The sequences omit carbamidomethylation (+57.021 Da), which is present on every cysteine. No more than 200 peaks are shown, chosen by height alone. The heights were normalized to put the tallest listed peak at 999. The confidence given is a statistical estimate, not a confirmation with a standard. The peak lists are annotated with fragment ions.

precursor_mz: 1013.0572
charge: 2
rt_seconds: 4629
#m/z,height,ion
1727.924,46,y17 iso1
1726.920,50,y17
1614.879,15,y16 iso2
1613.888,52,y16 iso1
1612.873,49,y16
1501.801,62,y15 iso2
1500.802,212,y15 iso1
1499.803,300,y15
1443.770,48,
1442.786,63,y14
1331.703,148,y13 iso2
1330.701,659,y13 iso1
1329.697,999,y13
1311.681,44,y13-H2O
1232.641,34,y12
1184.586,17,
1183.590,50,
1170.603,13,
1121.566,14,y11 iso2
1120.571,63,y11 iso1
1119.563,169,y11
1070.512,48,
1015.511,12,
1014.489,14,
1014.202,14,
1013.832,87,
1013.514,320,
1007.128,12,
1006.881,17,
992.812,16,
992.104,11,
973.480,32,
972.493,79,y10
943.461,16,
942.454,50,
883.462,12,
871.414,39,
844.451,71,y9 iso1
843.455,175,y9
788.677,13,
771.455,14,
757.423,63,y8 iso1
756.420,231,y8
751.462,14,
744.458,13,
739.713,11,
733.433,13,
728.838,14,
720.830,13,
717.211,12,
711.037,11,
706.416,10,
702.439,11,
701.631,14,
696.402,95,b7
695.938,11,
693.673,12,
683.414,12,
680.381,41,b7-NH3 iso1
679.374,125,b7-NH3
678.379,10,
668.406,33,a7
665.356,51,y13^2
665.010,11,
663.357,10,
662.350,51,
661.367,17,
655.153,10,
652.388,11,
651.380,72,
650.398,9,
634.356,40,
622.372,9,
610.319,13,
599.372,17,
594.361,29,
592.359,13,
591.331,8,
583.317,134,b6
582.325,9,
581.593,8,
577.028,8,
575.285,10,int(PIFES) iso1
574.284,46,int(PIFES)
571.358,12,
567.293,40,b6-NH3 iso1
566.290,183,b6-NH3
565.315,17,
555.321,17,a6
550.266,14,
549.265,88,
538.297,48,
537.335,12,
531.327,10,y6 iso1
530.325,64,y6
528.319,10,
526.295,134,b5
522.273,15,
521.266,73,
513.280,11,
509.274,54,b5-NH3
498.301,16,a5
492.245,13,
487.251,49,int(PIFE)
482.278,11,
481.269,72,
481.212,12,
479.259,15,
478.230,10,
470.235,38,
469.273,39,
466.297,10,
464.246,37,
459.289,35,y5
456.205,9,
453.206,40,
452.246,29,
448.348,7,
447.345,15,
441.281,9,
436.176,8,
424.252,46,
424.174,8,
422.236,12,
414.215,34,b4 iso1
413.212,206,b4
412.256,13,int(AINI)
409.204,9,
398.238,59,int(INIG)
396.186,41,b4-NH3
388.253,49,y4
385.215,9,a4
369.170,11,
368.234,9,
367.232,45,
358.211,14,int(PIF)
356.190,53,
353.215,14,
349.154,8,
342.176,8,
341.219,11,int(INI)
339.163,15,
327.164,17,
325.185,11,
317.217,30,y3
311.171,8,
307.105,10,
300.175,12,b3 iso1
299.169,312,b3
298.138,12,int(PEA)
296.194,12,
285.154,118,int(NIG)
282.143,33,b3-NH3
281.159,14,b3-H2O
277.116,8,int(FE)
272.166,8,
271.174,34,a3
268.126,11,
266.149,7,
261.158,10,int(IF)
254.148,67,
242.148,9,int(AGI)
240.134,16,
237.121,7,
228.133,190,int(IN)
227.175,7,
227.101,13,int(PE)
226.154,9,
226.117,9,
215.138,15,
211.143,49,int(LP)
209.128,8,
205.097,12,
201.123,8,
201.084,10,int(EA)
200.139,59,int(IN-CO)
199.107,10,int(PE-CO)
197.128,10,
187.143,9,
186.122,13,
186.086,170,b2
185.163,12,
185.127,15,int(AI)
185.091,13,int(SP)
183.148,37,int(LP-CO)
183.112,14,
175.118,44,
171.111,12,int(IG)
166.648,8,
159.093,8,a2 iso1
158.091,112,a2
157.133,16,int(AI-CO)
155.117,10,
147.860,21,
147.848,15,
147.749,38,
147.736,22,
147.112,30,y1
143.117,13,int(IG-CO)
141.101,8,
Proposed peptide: NAINIGLPIFESPEAAAGIK
Conf.: 99%
Modifications: none; Chemical formula: C92H149N23O28; Error: +2.8 ppm; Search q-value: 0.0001; Protein match: 3-isopropylmalate dehydratase small subunit (leuD, Q2RG99); Location: 94-113; Neutral mass: 2024.100 Da; Order not fixed by the main ion series: N1-A2, P13-E14, G18-I19

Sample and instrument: Source species: Moorella thermoacetica ATCC 39073. Conditions of this sample: strain: ATCC 39073; material: spores; treatment: sporulation at 55 °C; medium: meat liver agar; extract: total spore protein extract. Peptides were generated by digestion with trypsin. The spectra come from Exactive Plus, and fragmentation was by HCD.